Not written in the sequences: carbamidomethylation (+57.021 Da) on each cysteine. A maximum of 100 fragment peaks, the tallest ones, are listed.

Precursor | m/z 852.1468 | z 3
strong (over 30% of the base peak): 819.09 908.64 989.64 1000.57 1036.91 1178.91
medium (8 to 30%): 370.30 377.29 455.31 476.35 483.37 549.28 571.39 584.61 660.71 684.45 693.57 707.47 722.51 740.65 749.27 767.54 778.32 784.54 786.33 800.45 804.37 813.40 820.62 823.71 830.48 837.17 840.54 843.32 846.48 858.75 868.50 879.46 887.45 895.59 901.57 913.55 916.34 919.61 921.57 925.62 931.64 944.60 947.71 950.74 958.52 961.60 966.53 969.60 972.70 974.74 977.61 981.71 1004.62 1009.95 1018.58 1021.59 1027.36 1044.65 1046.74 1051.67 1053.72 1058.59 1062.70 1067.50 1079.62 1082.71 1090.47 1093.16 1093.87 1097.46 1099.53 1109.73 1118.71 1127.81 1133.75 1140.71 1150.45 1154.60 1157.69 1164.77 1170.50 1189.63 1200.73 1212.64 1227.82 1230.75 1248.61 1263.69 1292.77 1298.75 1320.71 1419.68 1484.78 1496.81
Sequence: TPGNITAIRPLKDGVIADFVVTEK
Match confidence: firm
Next best: none found
Molecular formula: C115H192N30O35
Stretches of unproven order: T1-P2, T6-A7, I8-K12, D13-I16, A17-D18, F19-V20, T22-K24
Fragment matches: 370.30 b4, 377.29 y3, 476.35 y4, 483.37 b5, 722.51 y6, 767.54 y14^2 or b15^2, 846.48 parent-H2O^3, 908.64 y8, 950.74 y17^2, 1004.62 b10-NH3 or y9-NH3, 1021.59 y9 or b10, 1036.91 y19^2, 1093.16 y20^2, 1150.45 y21^2, 1178.91 y22^2, 1292.77 y12

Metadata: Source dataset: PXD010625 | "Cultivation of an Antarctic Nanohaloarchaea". Sample conditions: run type: fraction series; organism: Candidatus Nanohaloarchaeum antarcticus with Halorubrum lacusprofundi (enrichment co-culture); material: cells (whole cell protein extract); extract: SDS-PAGE gel slice, in-gel trypsin digest; fraction: gel slice below 52 kDa. The protease used was trypsin. The instrument in this experiment was Orbitrap Fusion Lumos. Fragment m/z values are accurate only to about 0.5.